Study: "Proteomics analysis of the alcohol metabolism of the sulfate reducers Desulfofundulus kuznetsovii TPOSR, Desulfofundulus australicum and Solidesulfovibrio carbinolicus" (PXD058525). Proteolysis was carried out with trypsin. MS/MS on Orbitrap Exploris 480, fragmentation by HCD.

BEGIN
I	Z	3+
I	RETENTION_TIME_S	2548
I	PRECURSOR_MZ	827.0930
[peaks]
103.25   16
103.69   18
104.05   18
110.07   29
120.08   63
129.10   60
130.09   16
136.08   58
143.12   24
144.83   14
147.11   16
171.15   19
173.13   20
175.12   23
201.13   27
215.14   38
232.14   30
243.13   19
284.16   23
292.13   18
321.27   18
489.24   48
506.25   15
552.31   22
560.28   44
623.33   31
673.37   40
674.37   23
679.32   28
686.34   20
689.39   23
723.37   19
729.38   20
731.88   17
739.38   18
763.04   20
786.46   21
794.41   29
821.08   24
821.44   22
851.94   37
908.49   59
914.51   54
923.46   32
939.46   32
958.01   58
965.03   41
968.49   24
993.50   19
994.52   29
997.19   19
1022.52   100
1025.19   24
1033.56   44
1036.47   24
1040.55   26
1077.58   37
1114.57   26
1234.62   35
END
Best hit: MRYEVPFVPDPAYGALLAGAADR
Probability correct: 0.99
Modified residues: none | Formula: C113H171N29O32S | Precursor mass error: +8.3 ppm | Share of listed intensity explained: 40% | Backbone bonds with an ion: 11 of 22 | Neutral mass: 2478.257 Da | Residues whose order the peaks leave open: M1-V5, P6-F7, P9-D10, P11-A12, G14-A15, G19-D22
Fragment annotation: {"1022.52": "b8", "120.08": "immonium F", "136.08": "immonium Y", "914.51": "y10", "489.24": "y5", "560.28": "y6", "673.37": "y7", "1077.58": "y11", "1234.62": "b10", "923.46": "b7", "623.33": "y13 2+", "994.52": "a8", "679.32": "b5", "821.08": "parent-H2O 3+", "175.12": "y1", "786.46": "y8", "729.38": "y15 2+", "104.05": "immonium M"}